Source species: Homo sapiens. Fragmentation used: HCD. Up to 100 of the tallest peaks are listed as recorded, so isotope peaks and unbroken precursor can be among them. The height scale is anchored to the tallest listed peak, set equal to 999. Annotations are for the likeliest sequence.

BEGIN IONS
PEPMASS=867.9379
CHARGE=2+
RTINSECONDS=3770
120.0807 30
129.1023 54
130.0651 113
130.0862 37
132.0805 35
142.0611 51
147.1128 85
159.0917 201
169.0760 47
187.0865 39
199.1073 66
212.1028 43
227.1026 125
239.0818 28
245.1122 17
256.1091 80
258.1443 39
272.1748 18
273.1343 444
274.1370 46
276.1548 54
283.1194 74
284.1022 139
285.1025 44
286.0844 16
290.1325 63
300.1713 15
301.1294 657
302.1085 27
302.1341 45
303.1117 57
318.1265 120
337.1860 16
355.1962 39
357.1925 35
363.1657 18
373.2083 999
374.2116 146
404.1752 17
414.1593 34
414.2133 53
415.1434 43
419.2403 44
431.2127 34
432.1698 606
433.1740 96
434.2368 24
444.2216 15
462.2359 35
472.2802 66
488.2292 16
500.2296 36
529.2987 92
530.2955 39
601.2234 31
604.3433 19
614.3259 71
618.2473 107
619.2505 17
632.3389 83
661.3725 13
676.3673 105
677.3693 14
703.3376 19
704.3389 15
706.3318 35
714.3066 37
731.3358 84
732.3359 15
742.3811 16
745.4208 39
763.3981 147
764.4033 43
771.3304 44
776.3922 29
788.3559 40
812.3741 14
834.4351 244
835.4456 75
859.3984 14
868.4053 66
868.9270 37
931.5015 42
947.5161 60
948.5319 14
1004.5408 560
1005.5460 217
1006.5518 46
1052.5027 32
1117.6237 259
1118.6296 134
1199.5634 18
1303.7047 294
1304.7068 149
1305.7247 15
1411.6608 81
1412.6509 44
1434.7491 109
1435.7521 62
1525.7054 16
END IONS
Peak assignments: y1 +K (147.1128); y2 +E (276.1548); y3 +P (373.2083); y4 +V (472.2802); y5 +G (529.2987); y6 +F (676.3673); y7 +S (763.3981); y8 +A (834.4351); y9 +I (947.5161); y10 +G (1004.5408); y11 +L (1117.6237); y12 +W (1303.7047); y13 +M (1434.7491); b2 +NW (301.1294); b3 +M (432.1698); b4 +W (618.2473); b5 +L (731.3358); b6 +G (788.3559); y1-H2O (129.1023); y1-NH3 (130.0862); y2-H2O (258.1443); y3-H2O (355.1962); b2-H2O (283.1194); b2-NH3 (284.1022); b3-H2O (414.1593); b3-NH3 (415.1434); b4-NH3 (601.2234); b5-NH3 (714.3066); b6-NH3 (771.3304); a2 (273.1343); a3 (404.1752); a5 (703.3376); int(PE-CO) (199.1073); int(PE) (227.1026); int(WL-CO) (272.1748); int(WM-CO) (290.1325); int(WL) (300.1713); int(WM) (318.1265); int(WLG) (357.1925); int(ASFG) (363.1657); int(MWL) (431.2127); int(MWLG) (488.2292); immonium F (120.0807); immonium W (159.0917); a2 isotope (274.1370); b2-NH3 isotope (285.1025); b2 isotope (302.1341); y3 isotope (374.2116); b3 isotope (433.1740); b4 isotope (619.2505); y6 isotope (677.3693); a5 isotope (704.3389); b5 isotope (732.3359); y7 isotope (764.4033); y8 isotope (835.4456); y10 isotope (1005.5460); y10 2nd isotope (1006.5518); y11 isotope (1118.6296); y12 isotope (1304.7068); y13 isotope (1435.7521)
Top candidate: NWMWLGIASFGVPEK [99%]
Modifications: none
Calculated monoisotopic mass: 1733.8599 Da
Precursor mass error: +0.7 ppm
Share of listed intensity explained: 83%
Backbone bonds with an ion: 13 of 14
Protein: Protein Wnt-16 (WNT16, Q9UBV4)
Protein positions: 30-44
Residues the ladder does not order: N1-W2